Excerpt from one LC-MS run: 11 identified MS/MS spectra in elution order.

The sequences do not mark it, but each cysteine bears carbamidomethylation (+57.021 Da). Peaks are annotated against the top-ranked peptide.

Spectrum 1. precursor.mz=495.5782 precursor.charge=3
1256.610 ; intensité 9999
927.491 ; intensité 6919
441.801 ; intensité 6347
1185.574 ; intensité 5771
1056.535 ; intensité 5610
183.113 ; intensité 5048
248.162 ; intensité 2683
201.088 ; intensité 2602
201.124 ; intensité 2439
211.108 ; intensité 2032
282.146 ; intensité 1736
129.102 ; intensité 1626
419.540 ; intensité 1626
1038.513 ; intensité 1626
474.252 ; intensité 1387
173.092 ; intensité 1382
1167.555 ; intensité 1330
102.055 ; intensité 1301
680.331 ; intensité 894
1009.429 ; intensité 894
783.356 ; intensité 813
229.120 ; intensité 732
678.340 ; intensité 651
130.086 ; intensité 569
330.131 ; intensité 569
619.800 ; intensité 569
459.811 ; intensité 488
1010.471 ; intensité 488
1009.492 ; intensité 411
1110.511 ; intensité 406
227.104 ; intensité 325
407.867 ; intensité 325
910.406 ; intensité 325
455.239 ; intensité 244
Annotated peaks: y2+ +TK 248.162 | y4+ +PE 474.252 | y8+ 927.491 | y9+ +E 1056.535 | y10+ +E 1185.574 | y11+ +A 1256.610 | y11+++ 419.540 | y12++ +V 678.340 | b2+ +EV 229.120 | y1-H2O+ 129.102 | y1-NH3+ 130.086 | y8-H2O++ 455.239 | y9-H2O+ 1038.513 | y10-H2O+ 1167.555 | y11-H2O++ 619.800 | b2-H2O+ 211.108 | b3-H2O+ 282.146 | a1+ 102.055 | a2+ 201.124 | int(AE-CO) 173.092 | int(AE) 201.088 | int(EP) 227.104 | int(AEE) 330.131
Leading candidate: EVAEEPAREPETK, 0.99
Protein match: Acetyltransferase component of pyruvate dehydrogenase complex (LOC101492264, A0A1S2YV53)
Protein positions: 223-235

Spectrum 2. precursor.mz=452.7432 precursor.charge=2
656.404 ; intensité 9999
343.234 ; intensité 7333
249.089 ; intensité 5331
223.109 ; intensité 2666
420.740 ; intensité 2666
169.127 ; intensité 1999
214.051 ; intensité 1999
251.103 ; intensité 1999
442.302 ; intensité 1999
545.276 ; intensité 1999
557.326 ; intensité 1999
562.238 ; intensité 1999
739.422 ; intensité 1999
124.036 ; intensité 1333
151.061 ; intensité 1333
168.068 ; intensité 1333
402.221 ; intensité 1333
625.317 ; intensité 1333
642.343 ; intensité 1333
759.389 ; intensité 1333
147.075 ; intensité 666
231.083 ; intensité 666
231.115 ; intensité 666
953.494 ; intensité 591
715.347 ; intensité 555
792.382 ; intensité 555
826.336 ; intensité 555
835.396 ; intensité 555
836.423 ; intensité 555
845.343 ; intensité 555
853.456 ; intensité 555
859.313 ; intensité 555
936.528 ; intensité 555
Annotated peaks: y3+ +PVK 343.234 | y4+ +V 442.302 | y5+ +D 557.326 | y6+ +V 656.404 | y7++ +M(ox) 402.221 | b2+ +TM(ox) 249.089 | b2-H2O+ 231.083
Leading candidate: TM(ox)VDVPVK, 0.99
Protein match: Desiccation protectant protein Lea14 homolog (LOC101489566, A0A1S2YVV2)
Protein positions: 88-95

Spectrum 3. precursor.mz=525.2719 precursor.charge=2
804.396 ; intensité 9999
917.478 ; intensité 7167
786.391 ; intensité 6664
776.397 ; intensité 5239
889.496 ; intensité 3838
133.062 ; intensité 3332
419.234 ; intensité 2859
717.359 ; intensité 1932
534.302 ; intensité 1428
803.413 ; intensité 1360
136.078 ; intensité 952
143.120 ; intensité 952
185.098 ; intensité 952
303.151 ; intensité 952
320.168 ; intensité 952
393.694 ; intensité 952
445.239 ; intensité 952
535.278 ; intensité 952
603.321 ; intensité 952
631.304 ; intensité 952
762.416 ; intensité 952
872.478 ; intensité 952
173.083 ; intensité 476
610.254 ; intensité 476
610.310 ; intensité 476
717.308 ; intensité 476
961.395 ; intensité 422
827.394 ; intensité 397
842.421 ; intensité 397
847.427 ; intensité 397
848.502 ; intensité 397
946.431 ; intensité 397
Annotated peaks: y1+ +N 133.062 | y6+ 631.304 | b2+ +YR 320.168 | b3+ +V 419.234 | b5+ +PS 603.321 | b6+ +N 717.359 | b7+ +S 804.396 | b8+ +I 917.478 | b2-NH3+ 303.151 | b7-H2O+ 786.391 | b7-H2O++ 393.694 | a7+ 776.397 | imm Y 136.078
Leading candidate: YRVPSNSIN, 0.99
Protein match: Soyasaponin III rhamnosyltransferase (UGT91H8, A0A067XTX4)
Protein positions: 470-478

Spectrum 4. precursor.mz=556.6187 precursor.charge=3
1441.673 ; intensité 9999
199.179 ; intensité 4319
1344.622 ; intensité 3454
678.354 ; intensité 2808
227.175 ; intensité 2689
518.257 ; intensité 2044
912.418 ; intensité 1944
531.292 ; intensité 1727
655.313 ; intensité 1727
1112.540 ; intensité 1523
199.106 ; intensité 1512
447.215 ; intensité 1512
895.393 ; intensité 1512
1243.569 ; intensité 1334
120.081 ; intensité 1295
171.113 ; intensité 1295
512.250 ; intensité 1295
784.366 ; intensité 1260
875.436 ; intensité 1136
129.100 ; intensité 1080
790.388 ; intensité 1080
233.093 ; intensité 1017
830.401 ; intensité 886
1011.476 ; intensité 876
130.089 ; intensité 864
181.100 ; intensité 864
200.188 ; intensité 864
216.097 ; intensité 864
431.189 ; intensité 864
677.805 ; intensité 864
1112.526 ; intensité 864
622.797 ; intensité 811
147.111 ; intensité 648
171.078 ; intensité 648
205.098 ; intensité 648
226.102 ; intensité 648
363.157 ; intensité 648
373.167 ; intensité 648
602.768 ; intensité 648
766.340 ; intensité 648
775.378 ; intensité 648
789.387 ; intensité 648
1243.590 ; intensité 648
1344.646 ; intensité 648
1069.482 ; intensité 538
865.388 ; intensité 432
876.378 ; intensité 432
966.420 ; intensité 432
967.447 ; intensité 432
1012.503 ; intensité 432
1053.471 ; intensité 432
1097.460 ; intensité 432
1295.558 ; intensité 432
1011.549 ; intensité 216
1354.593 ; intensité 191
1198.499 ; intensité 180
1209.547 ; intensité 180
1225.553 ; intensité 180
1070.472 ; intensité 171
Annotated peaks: y1+ +K 147.111 | y4+ +GNE 447.215 | y5+ +A 518.257 | y6+ +H 655.313 | y7+ +E 784.366 | y8+ +Q 912.418 | y9+ +V 1011.476 | y10+ +T 1112.540 | y11+ +M 1243.569 | y12+ +T 1344.622 | y13+ +P 1441.673 | b2+ +IL 227.175 | y3-NH3+ 373.167 | y7-H2O+ 766.340 | y8-NH3+ 895.393 | y11-H2O+ 1225.553 | a2+ 199.179 | int(PT-CO) 171.113 | int(PT) 199.106
Leading candidate: ILPTMTVQEHAGNEK, 0.99
Protein match: Ran-binding protein 1 homolog b-like (LOC101503134, A0A1S2XIM1)
Protein positions: 102-116

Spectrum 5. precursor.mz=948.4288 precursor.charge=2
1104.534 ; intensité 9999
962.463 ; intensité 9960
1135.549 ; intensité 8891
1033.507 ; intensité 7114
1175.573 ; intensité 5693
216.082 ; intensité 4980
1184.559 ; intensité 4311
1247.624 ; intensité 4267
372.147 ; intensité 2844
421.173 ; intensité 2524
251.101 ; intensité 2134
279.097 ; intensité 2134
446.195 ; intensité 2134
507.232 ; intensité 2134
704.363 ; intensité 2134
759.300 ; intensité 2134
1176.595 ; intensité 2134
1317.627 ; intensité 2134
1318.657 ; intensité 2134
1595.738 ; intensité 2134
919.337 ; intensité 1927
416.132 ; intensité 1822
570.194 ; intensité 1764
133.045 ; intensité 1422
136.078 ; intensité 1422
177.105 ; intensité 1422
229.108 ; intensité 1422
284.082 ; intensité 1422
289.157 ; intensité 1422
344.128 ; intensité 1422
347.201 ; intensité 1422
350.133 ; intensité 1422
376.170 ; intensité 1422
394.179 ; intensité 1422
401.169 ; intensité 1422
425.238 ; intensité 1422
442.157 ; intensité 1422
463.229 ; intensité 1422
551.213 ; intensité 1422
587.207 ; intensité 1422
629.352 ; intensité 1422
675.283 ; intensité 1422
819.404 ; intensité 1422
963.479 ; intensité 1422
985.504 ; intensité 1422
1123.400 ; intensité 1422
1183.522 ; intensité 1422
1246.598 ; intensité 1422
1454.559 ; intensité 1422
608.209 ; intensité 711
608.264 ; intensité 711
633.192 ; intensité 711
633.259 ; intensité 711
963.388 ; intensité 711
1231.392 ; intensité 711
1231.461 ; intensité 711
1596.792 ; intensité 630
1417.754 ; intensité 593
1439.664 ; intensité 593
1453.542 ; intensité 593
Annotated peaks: y3+ +GGR 289.157 | y5+ +SS 463.229 | y8+ +GAL 704.363 | y12+ 962.463 | y13+ +A 1033.507 | y14+ +A 1104.534 | y15+ +A 1175.573 | y16+ +A 1246.598 | y17+ +A 1317.627 | y19+ +DY 1595.738 | y5-NH3+ 446.195 | int(DYA) 350.133 | int(DYAA) 421.173 | imm Y 136.078
Leading candidate: DGQDYAAAAAGGGSGALSSGGR, 0.90
Protein match: Eukaryotic translation initiation factor 3 subunit C (LOC101499912, A0A1S2X990)
Protein positions: 839-860

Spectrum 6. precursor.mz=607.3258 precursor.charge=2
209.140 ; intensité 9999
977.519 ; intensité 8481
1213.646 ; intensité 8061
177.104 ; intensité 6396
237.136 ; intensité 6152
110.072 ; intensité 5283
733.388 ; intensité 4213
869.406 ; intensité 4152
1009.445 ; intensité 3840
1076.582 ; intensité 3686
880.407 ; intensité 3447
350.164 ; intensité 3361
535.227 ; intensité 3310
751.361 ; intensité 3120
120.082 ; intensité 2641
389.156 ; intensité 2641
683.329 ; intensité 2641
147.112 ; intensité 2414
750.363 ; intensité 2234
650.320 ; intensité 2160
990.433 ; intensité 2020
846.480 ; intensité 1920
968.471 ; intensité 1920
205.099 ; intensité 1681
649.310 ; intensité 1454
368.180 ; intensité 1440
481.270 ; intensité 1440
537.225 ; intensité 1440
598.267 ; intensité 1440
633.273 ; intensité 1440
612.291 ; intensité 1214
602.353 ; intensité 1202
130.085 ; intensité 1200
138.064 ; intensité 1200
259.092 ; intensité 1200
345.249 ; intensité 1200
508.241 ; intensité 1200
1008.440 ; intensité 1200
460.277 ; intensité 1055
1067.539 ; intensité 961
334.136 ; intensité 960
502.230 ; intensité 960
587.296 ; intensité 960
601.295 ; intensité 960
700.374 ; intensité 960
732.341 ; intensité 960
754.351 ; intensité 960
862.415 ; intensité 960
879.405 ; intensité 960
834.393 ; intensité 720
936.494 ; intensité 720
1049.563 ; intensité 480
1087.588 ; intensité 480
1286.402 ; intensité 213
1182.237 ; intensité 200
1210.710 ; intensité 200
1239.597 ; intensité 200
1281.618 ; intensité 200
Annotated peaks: y1+ +K 147.112 | y3+ +VV 345.249 | y4+ +D 460.277 | y6+ +AA 602.353 | y7+ +M 733.388 | y8+ +I 846.480 | y9+ +M 977.519 | y10+ +V 1076.582 | b2+ +HV 237.136 | b3+ +M 368.180 | b5+ +IM 612.291 | b6+ +A 683.329 | b8+ +AD 869.406 | b9+ +V 968.471 | b10+ +V 1067.539 | y1-NH3+ 130.085 | b3-H2O+ 350.164 | a2+ 209.140 | p+ 1213.646 | imm H 110.072
Leading candidate: HVMIMAADVVK, 0.99
Protein match: 11-beta-hydroxysteroid dehydrogenase-like 5 (LOC101499223, A0A1S3EG83)
Protein positions: 99-109

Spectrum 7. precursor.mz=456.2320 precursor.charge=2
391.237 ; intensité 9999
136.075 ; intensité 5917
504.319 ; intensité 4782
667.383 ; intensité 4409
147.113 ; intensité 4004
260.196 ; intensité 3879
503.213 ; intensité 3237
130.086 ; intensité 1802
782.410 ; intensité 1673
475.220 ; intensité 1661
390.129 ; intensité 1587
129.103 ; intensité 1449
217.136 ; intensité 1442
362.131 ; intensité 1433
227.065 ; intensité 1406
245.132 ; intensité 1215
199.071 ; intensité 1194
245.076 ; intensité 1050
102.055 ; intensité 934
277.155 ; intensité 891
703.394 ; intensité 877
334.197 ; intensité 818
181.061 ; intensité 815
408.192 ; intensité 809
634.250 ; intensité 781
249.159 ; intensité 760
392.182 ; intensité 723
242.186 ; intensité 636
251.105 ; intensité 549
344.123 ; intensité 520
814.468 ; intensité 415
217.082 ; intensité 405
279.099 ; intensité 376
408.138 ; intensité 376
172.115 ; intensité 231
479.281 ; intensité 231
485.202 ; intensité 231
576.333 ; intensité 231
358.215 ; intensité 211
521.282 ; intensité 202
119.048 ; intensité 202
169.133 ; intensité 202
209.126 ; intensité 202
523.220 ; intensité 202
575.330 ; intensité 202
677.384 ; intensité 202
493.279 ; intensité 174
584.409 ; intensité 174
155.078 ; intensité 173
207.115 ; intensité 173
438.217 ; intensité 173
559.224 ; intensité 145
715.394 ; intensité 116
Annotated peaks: y1+ +K 147.113 | y2+ +I 260.196 | y3+ +M 391.237 | y4+ +L 504.319 | y5+ +Y 667.383 | y5++ 334.197 | y6+ +D 782.410 | b2+ +ED 245.076 | b3+ +Y 408.138 | y1-H2O+ 129.103 | y1-NH3+ 130.086 | y2-H2O+ 242.186 | b2-H2O+ 227.065 | b3-H2O+ 390.129 | b4-H2O+ 503.213 | b5-H2O+ 634.250 | a1+ 102.055 | a2+ 217.082 | int(LM-CO) 217.136 | int(LM) 245.132 | int(YL-CO) 249.159 | int(YL) 277.155 | int(DY) 279.099 | int(LMI) 358.215 | int(DYL) 392.182 | int(YLM) 408.192 | int(DYLM) 523.220 | imm Y 136.075
Leading candidate: EDYLMIK, 0.99
Protein match: 50S ribosomal protein L3 (LOC101490160, A0A1S2XYD5)
Protein positions: 323-329

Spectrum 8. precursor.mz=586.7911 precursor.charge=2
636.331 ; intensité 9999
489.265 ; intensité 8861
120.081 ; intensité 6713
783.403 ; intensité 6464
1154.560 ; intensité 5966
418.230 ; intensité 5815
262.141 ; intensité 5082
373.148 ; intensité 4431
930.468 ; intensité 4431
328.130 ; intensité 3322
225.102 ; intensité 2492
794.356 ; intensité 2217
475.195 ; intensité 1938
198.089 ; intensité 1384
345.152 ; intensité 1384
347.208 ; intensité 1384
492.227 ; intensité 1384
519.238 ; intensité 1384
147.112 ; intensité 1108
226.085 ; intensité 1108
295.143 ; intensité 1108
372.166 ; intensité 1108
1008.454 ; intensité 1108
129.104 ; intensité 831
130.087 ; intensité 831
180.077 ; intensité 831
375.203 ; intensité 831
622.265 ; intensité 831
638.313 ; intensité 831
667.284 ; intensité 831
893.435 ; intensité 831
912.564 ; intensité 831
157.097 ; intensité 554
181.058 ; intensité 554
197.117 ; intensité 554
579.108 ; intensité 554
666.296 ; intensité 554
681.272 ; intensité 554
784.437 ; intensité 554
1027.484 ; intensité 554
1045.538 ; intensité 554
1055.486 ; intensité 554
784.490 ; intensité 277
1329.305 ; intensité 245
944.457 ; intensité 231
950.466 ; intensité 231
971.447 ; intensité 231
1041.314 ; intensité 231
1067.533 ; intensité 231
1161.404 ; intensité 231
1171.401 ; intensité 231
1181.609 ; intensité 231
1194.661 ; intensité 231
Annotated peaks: y1+ +K 147.112 | y2+ +D 262.141 | y4+ +GV 418.230 | y5+ +A 489.265 | y6+ +F 636.331 | y7+ +F 783.403 | y8+ +F 930.468 | y1-NH3+ 130.087 | y9-NH3+ 1027.484 | b2-NH3+ 226.085 | b3-H2O+ 372.166 | b3-NH3+ 373.148 | b4-H2O+ 519.238 | b5-H2O+ 666.296 | b5-NH3+ 667.284 | b7-H2O+ 794.356 | b8-H2O+ 893.435 | b9-H2O+ 1008.454 | int(GV) 157.097 | int(FF) 295.143 | int(FAGV) 375.203 | imm F 120.081
Leading candidate: QNFFFAGVDK, 0.99
Protein match: 3-hydroxyacyl-[acyl-carrier-protein] dehydratase (LOC101509972, A0A1S2X9F0)
Protein positions: 153-162

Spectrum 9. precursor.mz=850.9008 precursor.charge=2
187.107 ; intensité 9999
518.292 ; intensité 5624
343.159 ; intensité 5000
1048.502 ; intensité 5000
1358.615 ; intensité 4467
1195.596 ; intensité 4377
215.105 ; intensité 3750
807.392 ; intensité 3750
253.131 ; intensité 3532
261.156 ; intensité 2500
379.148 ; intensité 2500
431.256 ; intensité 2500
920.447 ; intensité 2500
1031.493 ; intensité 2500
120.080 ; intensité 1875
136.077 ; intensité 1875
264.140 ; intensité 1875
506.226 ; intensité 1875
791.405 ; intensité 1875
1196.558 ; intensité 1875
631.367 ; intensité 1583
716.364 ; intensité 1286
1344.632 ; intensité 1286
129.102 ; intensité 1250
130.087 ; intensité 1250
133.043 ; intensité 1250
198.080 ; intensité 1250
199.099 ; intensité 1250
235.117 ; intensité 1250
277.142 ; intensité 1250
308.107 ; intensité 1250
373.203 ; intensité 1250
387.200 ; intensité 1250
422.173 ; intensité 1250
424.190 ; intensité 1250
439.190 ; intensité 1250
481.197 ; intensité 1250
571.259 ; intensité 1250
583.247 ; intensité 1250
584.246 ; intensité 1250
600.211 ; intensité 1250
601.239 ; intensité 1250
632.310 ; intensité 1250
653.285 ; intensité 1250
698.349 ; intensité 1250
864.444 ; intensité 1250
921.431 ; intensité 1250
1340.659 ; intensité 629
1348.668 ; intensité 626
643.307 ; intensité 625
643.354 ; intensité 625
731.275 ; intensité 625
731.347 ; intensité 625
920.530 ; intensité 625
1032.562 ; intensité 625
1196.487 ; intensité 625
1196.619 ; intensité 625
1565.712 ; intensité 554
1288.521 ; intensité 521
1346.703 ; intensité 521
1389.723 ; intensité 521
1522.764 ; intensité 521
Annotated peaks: y2+ +NK 261.156 | y4+ +GI 431.256 | y5+ +S 518.292 | y6+ +L 631.367 | y7+ +C 791.405 | y8+ +E 920.447 | y9+ +Q 1048.502 | y10+ +F 1195.596 | y11+ +Y 1358.615 | b2+ +DV 215.105 | b3+ +Q 343.159 | b4+ +Y 506.226 | b5+ +F 653.285 | y1-H2O+ 129.102 | y1-NH3+ 130.087 | y7-H2O++ 387.200 | y9-NH3+ 1031.493 | a2+ 187.107 | imm F 120.080 | imm C(cam) 133.043 | imm Y 136.077
Leading candidate: DVQYFQECLSGINK, 0.99
Protein match: Serine carboxypeptidase-like 11 isoform X1 (LOC101489330, A0A1S3EAS8)
Protein positions: 280-293

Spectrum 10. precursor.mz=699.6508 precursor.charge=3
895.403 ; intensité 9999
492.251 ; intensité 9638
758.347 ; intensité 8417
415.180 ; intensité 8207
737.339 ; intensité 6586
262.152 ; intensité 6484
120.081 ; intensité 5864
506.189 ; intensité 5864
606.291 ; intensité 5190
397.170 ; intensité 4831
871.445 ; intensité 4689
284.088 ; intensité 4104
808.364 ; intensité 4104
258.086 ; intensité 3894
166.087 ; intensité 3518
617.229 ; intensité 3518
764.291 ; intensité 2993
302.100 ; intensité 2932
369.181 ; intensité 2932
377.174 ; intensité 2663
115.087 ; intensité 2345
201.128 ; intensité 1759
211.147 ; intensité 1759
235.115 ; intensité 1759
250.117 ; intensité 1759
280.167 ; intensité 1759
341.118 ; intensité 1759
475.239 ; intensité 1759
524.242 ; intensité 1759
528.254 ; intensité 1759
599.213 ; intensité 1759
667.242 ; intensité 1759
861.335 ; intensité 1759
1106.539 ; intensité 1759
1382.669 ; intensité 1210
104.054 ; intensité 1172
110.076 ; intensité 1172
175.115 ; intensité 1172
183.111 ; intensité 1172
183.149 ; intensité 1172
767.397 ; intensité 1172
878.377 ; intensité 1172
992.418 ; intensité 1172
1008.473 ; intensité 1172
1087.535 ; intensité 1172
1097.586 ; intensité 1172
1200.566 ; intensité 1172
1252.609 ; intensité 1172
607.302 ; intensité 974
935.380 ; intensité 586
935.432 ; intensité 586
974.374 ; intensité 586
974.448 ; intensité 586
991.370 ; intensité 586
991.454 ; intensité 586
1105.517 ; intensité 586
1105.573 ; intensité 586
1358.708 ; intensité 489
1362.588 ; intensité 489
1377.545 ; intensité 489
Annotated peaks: y1+ +R 175.115 | y4+ +PYG 492.251 | y5+ +N 606.291 | y6+ +M 737.339 | y6++ 369.181 | y7+ +A 808.364 | y8+ +S 895.403 | y9+ +L 1008.473 | y10+ +P 1105.517 | y11+ +F 1252.609 | b8+ 992.418 | y4-NH3+ 475.239 | y8-NH3+ 878.377 | y9-NH3+ 991.454 | y10-H2O+ 1087.535 | b8-H2O+ 974.374 | int(PCTEEF) 764.291 | imm M 104.054 | imm F 120.081
Leading candidate: EVPCTEEFPLSAMNPYGR, 0.90
Protein match: UDP-glucose 4-epimerase (LOC101504754, A0A1S2YXI1)
Protein positions: 181-198

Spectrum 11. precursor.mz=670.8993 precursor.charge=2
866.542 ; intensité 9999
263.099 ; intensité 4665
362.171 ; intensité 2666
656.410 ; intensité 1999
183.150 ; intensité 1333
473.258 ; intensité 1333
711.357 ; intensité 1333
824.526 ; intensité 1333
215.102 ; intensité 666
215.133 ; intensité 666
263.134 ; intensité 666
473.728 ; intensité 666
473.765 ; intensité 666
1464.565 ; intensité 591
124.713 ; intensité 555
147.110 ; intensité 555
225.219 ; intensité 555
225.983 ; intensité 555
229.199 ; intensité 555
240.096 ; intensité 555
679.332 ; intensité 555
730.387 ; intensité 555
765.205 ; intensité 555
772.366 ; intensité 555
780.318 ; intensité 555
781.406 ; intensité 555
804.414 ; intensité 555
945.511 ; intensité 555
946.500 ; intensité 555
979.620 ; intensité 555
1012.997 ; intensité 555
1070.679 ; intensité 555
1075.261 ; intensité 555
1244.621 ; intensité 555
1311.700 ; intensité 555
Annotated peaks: y6+ 656.410 | y8+ +PI 866.542 | y9+ +I 979.620 | b2+ +DF 263.099 | b3+ +V 362.171
Leading candidate: DFVIPITGPLIR, 0.90
Protein match: Protein ILITYHIA (LOC101490900, A0A1S3E2I3)
Protein positions: 2265-2276

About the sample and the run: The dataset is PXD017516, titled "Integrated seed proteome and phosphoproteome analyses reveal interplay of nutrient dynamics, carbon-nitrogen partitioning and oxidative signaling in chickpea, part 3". Sample: Cicer arietinum. Phenol extraction with methanolic ammonium acetate precipitation, TFE-based in-solution trypsin digestion, TiO2 phosphopeptide enrichment; LC-MS/MS on TripleTOF 6600. The protein sample was treated with trypsin for digestion. Instrument | TripleTOF 6600.